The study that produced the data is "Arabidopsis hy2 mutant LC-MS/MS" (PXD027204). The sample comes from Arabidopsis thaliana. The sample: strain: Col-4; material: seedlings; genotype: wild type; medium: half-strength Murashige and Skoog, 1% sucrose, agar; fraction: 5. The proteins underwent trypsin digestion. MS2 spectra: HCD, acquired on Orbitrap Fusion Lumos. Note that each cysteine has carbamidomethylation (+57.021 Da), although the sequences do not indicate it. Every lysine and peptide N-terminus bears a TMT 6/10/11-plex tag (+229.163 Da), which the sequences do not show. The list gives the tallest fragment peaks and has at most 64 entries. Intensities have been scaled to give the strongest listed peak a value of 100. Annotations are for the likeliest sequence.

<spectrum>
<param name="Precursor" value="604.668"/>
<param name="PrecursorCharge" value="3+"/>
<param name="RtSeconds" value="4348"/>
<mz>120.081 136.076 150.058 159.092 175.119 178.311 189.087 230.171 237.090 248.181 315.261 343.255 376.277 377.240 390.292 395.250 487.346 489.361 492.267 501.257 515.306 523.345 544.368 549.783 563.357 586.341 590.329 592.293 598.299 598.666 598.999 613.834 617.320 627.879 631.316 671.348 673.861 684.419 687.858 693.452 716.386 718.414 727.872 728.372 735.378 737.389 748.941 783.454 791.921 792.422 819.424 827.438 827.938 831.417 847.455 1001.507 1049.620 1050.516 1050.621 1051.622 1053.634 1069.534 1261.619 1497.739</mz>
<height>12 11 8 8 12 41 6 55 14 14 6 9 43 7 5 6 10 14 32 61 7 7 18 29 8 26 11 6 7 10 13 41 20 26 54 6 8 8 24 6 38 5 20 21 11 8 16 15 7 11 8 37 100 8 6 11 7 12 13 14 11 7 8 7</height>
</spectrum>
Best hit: unassigned
Measured neutral mass: 1810.982 Da